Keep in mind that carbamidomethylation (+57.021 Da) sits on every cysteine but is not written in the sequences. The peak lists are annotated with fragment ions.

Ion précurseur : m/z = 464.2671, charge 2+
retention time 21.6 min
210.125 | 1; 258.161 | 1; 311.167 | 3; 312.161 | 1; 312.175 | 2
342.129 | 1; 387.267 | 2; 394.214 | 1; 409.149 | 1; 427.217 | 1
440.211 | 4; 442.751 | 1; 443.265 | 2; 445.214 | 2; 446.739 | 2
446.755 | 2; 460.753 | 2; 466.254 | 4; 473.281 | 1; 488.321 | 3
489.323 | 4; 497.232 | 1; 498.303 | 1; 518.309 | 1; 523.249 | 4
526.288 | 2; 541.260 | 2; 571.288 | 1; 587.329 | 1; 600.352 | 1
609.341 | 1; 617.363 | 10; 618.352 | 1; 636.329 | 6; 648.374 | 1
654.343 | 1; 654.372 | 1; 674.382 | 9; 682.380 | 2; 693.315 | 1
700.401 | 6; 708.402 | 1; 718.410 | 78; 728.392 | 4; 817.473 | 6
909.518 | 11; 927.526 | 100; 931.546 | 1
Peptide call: unknown
Observed mass: 926.520 Da

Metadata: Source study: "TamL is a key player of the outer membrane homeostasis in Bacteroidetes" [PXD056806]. Species: Flavobacterium johnsoniae. Experimental condition: medium: CYE medium. Proteolysis was carried out with trypsin. Instrument: timsTOF Pro.